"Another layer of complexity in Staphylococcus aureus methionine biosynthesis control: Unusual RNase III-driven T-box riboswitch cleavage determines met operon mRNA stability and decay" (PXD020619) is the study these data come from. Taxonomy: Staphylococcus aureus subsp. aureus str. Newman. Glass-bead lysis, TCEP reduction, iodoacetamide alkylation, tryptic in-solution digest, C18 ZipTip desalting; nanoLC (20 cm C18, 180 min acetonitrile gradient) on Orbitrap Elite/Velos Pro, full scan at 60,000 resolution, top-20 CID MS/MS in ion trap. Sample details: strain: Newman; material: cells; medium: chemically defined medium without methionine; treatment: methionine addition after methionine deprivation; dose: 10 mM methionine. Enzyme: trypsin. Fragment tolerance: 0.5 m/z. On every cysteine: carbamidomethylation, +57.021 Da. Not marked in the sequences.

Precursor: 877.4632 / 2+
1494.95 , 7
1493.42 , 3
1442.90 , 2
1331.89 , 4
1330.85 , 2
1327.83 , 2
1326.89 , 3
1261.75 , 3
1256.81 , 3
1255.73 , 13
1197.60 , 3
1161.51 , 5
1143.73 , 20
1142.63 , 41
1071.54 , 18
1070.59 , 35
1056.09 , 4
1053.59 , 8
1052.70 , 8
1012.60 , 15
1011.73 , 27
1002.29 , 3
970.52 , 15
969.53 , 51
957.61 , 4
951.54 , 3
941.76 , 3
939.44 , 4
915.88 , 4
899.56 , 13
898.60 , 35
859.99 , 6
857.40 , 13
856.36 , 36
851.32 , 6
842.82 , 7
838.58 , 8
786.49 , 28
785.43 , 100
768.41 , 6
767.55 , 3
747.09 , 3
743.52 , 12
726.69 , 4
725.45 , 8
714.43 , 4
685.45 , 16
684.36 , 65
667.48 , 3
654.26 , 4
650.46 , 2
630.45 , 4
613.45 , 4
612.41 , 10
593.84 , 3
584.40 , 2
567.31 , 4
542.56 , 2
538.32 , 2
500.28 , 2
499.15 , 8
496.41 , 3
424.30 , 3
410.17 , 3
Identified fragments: y3 +YNK 424.30 | y5 +PY 684.36 | y6 +T 785.43 | y7 +I 898.60 | y8 +L 1011.73 | y9 +M 1142.63 | y10 +I 1255.73 | y11 +A 1326.89 | b6 499.15 | b7 +I 612.41 | b8 +M 743.52 | b9 +L 856.36 | b10 +I 969.53 | b11 +T 1070.59 | b13 +PY 1330.85 | y6-17 768.41 | b5-18 410.17 | b8-18 725.45 | b9-18 838.58 | b10-18 951.54 | b11-18 1052.70 | a7 584.40 | b6 13C 500.28 | b7 13C 613.45 | y5 13C 685.45 | y6 13C 786.49 | b9 13C 857.40 | y7 13C 899.56 | b10 13C 970.52 | y8 13C 1012.60 | b11 13C 1071.54 | y9 13C 1143.73 | y10 13C 1256.81 | y11 13C 1327.83
Top candidate: ALGADAIMLITPYYNK (firm)
Chemical formula: C81H128N18O23S; Theoretical neutral mass: 1752.9120 Da; Precursor error: -0.1 ppm; Explained intensity: 84%; Cleavages seen: 8 of 15; Protein match: 4-hydroxy-tetrahydrodipicolinate synthase (dapA, A6QGU6); Location: 96-111; Observed mass: 1752.912 Da; Order not shown by the fragments: A1-D5, P12-Y13, Y14-K16